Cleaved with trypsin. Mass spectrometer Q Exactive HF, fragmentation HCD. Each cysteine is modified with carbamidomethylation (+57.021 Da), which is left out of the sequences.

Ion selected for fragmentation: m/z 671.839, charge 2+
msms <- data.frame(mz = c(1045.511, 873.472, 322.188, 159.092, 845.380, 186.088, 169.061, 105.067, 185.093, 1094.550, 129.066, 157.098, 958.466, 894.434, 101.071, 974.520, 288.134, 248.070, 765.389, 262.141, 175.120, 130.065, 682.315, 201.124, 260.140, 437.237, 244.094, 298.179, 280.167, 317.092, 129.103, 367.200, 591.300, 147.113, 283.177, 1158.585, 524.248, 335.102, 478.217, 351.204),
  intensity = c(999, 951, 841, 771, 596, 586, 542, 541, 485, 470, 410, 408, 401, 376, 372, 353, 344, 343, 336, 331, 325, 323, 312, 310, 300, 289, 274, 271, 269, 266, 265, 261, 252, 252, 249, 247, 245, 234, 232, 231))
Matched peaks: y1 +R (175.12), y5 (682.32), y6 +Y (845.38), y7 +L (958.47), y9 +LS (1158.59), b2 +SP (185.09), b3 +L (298.18), b3-H2O (280.17), b4-H2O (367.20), a2 (157.10), Imm-Q (101.07)
Top hit: SPLSLYSEYQR, 99%
Chemical formula: C60H91N15O20
Intensity explained: 25%
Backbone bonds with an ion: 6 of 10
Observed mass: 1341.663 Da